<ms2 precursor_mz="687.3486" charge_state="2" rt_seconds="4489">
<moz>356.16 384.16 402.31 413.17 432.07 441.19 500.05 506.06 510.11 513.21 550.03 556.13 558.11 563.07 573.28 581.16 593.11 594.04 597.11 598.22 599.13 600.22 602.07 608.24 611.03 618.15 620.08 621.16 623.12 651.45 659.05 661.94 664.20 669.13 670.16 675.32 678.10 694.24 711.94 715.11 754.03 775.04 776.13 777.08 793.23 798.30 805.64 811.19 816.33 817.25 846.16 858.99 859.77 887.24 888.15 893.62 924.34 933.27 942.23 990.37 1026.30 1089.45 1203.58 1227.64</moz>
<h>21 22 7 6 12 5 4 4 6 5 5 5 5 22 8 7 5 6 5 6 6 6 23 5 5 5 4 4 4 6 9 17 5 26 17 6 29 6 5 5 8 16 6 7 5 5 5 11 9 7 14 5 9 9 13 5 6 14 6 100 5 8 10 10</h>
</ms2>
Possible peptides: {"GLGGVGSAIVMGC[+125.0477]K": "confident"}
Modifications: N-ethylmaleimide on C13 | Molecular formula: C58H100N16O18S2 | Calculated mass: 1372.6843 Da | Mass error: -1.2 ppm | Intensity explained: 61% | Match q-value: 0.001 | Taxon: Mus musculus | Residues the ladder does not order: G12-C13
Fragment annotation:
- y9, 990.37
- precursor-H2O++, 678.10
- y12++, 602.07
- b5, 384.16
- y4, 563.07
- a5, 356.16
- y5, 661.94
- y6, 775.04
- y8, 933.27
- y7, 846.16
- y3, 432.07
- b10, 811.19
- y12, 1203.58
- b13, 1227.64
- y13++, 659.05
- y10, 1089.45
- b8-H2O, 581.16
- y6 iso1, 776.13
- b7-H2O, 510.11
- b9-H2O, 694.24
- b11-H2O, 924.34
- b11, 942.23
- b8, 599.13
- a6, 413.17
- b10-H2O, 793.23
- b6, 441.19

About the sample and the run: Digestion: trypsin. Fragmentation was carried out by CID, with Orbitrap Fusion Lumos as the instrument. MS2 resolution: low (0.5 m/z tolerance).